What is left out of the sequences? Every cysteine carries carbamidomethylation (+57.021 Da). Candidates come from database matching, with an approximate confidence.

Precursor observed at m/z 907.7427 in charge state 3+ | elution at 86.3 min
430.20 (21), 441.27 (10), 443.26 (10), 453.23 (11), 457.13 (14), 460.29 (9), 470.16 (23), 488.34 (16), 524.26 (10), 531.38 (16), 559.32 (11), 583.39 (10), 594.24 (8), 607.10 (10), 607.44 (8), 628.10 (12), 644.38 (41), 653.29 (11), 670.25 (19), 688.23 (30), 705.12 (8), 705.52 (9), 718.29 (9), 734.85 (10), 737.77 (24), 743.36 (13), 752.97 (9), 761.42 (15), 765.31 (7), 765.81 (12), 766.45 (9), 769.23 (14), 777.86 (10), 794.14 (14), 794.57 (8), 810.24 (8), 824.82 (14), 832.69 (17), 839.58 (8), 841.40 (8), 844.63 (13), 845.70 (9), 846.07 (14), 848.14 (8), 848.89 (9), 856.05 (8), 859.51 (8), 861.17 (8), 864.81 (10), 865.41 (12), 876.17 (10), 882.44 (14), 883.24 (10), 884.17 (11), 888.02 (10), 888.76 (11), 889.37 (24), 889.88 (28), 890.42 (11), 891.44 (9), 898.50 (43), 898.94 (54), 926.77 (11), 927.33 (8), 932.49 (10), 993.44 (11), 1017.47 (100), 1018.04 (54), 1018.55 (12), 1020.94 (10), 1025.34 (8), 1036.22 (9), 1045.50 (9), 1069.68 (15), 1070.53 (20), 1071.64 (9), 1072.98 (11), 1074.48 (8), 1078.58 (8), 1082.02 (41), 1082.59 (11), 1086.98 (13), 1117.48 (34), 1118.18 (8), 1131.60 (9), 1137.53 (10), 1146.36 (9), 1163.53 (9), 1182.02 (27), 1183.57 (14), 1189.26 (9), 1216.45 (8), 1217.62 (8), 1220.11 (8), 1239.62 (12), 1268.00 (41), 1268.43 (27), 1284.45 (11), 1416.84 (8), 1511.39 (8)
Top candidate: SVGDEAEPSEETFHFDSNVITPGTR, 0.99
PTMs: none
Elemental formula: C116H173N31O45
Precursor mass error: -5.1 ppm
Bond coverage: 12 of 24
Source protein: 5'-3' exoribonuclease (AB1Y20_013361, A0AB34IL45)
Precursor neutral mass: 2720.206 Da
Peak annotations: y18++ 1017.47, y19++ 1082.02, y6 644.38, y23++ 1268.00, y20++ 1117.48, b7 688.23, y21++ 1182.02, b16++ 889.37, b5-H2O 470.16, y4 430.20, b7-H2O 670.25, y5 531.38, b5 488.34, y7 743.36, y22++ 1239.62, b6 559.32, b12-H2O++ 607.44, y8-H2O 839.58, y15++ 861.17

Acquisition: Derived from Prymnesium parvum. Sample conditions: strain: 12B1; material: lyophilized cell pellet; extract: tryptic peptides (urea/SDS lysate). enzyme=trypsin. Fragmentation: CID; instrument: Orbitrap Fusion. Fragment tolerance: 0.5 m/z.